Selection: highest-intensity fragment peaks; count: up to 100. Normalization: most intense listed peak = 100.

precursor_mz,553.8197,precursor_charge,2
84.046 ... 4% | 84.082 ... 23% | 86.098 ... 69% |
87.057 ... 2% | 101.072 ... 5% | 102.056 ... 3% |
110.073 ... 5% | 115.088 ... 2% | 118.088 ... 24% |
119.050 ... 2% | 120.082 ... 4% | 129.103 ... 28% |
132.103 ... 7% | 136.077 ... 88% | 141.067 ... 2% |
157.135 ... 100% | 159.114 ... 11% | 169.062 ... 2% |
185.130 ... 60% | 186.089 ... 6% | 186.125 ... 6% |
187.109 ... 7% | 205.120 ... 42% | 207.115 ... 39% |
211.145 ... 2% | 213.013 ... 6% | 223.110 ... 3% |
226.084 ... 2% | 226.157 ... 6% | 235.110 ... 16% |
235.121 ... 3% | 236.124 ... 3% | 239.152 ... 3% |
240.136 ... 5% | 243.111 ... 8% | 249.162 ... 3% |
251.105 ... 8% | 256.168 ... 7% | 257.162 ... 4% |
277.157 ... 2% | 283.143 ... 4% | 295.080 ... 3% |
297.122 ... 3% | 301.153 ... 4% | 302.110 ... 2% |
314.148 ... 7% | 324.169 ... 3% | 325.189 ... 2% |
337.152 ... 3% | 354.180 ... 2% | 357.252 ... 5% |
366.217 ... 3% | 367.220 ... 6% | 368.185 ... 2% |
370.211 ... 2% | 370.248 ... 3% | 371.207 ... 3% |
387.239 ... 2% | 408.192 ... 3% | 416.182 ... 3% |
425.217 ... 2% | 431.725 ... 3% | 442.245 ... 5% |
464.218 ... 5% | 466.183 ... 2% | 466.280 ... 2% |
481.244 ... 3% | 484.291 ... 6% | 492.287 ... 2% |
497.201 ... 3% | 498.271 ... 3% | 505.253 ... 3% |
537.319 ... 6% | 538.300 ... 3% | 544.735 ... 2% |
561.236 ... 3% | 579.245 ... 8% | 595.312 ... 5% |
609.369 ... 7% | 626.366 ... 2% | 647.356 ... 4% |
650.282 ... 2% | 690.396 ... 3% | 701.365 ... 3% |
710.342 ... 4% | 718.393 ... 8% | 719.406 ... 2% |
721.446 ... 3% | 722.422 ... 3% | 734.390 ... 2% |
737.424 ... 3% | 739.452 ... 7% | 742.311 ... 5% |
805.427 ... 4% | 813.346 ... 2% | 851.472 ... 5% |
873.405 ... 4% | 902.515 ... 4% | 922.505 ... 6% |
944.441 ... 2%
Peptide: ALANQKLYSV [99%]
Monoisotopic mass: 1105.6132 Da; Precursor error: +10.6 ppm; Matched intensity: 65%; Bond coverage: 8 of 9; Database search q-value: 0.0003; Source protein: Midasin (MDN1, Q9NU22); Taxon: Homo sapiens
Fragment assignments: [(84.046, "immonium Q-NH3"), (84.082, "immonium K-NH3"), (86.098, "immonium L/I"), (87.057, "immonium N"), (101.072, "immonium Q"), (118.088, "y1"), (136.077, "immonium Y"), (157.135, "a2"), (185.130, "b2"), (186.089, "AN internal"), (187.109, "y2-H2O"), (205.120, "y2"), (223.110, "YS-CO internal"), (243.111, "NQ internal"), (249.162, "LY-CO internal"), (251.105, "YS internal"), (256.168, "b3"), (257.162, "QK internal"), (277.157, "LY internal"), (314.148, "ANQ internal"), (368.185, "y3"), (370.211, "b4"), (370.248, "QKL internal"), (371.207, "NQK internal"), (442.245, "ANQK internal"), (481.244, "b5-NH3"), (484.291, "NQKL internal"), (492.287, "KLYS internal"), (498.271, "b5"), (609.369, "y5"), (626.366, "b6"), (721.446, "b7-H2O"), (722.422, "b7-NH3"), (737.424, "y6"), (739.452, "b7"), (851.472, "y7"), (902.515, "b8"), (922.505, "y8")]

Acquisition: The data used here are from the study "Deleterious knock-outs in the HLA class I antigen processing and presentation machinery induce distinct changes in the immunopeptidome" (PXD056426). The material is from Homo sapiens. Sample conditions: strain: HAP1; material: cultured cells; extract: HLA class I immunopeptides (W6/32 immunoprecipitation). The experiment did not involve protease digestion of the sample. Measured on Q Exactive HF (HCD).